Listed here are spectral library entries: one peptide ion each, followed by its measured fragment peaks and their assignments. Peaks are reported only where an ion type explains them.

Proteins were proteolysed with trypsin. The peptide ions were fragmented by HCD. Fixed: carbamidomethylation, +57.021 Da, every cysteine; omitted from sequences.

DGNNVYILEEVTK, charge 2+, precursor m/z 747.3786
347.228:0.283 y3
384.113:0.314 b4-17
401.142:0.281 b4
476.272:0.217 y4
483.188:0.251 b5-17
500.202:0.272 b5
605.311:0.264 y5
718.400:0.682 y6
831.487:0.464 y7
994.536:1.000 y8
Confidence: 99%